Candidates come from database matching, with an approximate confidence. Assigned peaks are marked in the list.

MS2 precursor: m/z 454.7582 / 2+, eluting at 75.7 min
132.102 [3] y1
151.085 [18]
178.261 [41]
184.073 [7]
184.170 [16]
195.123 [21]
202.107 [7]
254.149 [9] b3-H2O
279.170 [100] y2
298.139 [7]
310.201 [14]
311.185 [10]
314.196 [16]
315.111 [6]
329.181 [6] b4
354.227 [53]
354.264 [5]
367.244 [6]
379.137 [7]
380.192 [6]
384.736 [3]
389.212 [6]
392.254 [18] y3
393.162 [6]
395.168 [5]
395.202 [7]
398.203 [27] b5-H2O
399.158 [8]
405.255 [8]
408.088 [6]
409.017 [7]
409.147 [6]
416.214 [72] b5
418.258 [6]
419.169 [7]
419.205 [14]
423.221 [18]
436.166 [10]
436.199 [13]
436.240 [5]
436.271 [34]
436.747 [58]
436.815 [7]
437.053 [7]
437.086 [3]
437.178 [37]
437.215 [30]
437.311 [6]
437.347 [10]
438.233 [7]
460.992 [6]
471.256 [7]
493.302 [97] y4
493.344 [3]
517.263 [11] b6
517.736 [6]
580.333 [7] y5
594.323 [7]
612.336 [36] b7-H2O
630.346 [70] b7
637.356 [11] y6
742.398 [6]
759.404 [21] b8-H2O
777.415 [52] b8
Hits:
* ASIGSTIFL (99%)
Modified residues: none
Chemical formula: C42H69N9O13
Calculated monoisotopic mass: 907.5015 Da
Mass error: +0.4 ppm
Cleavages seen: 6 of 8
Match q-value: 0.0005
Protein match: Vesicle transport protein SFT2B (SFT2D2, O95562)
Residues whose order the peaks leave open: A1-I3

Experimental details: Organism of origin: Homo sapiens. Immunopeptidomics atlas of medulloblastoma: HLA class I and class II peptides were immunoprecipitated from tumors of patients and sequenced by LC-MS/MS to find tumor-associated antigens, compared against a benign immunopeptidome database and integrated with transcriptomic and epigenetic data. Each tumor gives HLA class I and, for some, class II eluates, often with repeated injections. Conditions of this sample: material: brain tumor tissue; clinical group: medulloblastoma; extract: HLA class I immunoprecipitation (W6/32). Undigested sample; no protease applied. Instrument: Orbitrap Fusion Lumos, CID.